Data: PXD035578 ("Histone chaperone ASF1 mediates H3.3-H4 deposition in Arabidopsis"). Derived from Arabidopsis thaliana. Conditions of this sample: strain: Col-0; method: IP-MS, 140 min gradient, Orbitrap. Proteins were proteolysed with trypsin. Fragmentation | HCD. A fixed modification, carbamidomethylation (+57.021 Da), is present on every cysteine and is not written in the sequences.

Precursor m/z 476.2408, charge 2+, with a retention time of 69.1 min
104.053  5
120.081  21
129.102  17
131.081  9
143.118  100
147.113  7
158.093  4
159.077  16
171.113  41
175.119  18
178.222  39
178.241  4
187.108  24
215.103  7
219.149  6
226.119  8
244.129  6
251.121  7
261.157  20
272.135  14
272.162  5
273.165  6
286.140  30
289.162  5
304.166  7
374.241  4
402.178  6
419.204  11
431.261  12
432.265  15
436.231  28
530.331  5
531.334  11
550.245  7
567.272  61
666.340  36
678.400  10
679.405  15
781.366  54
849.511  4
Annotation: a2 at 143.118 | y4 at 567.272 | y6 at 781.366 | b2 at 171.113 | y5 at 666.340 | b3 at 286.140 | y3 at 436.231 | DV-CO internal at 187.108 | immonium F at 120.081 | y1 at 175.119 | y2-NH3 at 272.135 | y3-NH3 at 419.204 | DV internal at 215.103 | y4-NH3 at 550.245 | y2 at 289.162 | immonium M at 104.053 | y1-NH3 at 158.093
Best candidate: GLDVMFNR - confident
Formula: C41H66N12O12S
Calculated monoisotopic mass: 950.4644 Da
Error: +2.8 ppm
Intensity explained: 66%
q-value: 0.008
From protein: DNA-directed RNA polymerase I subunit 2 (NRPA2, F4I366)
Position in protein: 37-44
Taxon: Arabidopsis thaliana
Looks chimeric with: TGLFVGLNK (2+), giving y1 at 147.113 | b2 at 159.077 | y2 at 261.157 | b3 at 272.162 | y3 at 374.241 | y4 at 431.261 | y5 at 530.331